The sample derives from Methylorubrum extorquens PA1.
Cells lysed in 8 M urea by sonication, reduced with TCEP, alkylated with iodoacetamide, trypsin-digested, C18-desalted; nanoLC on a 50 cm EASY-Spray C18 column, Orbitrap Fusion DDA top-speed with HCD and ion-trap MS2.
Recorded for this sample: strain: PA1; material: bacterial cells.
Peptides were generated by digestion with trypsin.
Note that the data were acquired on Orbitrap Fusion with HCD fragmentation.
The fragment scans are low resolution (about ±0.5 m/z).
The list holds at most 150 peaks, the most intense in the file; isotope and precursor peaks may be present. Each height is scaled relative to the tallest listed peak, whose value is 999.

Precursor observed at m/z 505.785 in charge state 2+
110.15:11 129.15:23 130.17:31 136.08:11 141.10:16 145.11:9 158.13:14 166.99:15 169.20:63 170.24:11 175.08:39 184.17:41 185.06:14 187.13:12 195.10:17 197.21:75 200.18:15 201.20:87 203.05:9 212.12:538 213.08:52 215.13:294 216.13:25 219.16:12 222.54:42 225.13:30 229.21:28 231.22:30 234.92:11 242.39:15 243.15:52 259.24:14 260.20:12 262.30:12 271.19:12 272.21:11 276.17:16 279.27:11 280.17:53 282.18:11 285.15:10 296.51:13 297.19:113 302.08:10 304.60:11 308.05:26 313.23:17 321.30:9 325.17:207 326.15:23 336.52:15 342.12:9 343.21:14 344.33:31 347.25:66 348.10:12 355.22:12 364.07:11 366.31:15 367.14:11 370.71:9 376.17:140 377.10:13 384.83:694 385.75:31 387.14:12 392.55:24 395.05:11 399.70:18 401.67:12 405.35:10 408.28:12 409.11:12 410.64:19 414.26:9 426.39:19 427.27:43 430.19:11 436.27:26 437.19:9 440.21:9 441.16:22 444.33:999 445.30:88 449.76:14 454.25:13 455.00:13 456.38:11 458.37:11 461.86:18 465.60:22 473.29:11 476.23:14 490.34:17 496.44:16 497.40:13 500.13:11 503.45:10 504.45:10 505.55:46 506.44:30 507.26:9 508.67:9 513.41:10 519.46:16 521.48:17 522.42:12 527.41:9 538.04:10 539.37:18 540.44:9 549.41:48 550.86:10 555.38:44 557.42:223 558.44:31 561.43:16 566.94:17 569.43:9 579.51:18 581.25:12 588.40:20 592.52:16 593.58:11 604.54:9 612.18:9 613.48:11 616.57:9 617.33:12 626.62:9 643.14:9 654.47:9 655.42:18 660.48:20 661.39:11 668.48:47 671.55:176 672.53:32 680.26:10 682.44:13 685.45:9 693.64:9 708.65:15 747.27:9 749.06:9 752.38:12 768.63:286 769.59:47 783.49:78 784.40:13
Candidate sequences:
* ELPNIPATR - very strong, 99%
Monoisotopic mass: 1009.5556 Da
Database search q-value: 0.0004
Order not shown by the fragments: E1-L2, A7-T8
Marked peaks: 175.08 [y(1)], 215.13 [a(2)], 225.13 [b(2)-H2O], 243.15 [b(2)], 347.25 [y(3)], 384.83 [y(7)++], 427.27 [y(4)-NH3], 436.27 [b(4)-H2O], 437.19 [b(4)-H2O 13C], 444.33 [y(4)], 445.30 [y(4) 13C], 549.41 [b(5)-H2O], 557.42 [y(5)], 558.44 [y(5) 13C], 671.55 [y(6)], 672.53 [y(6) 13C], 768.63 [y(7)], 769.59 [y(7) 13C]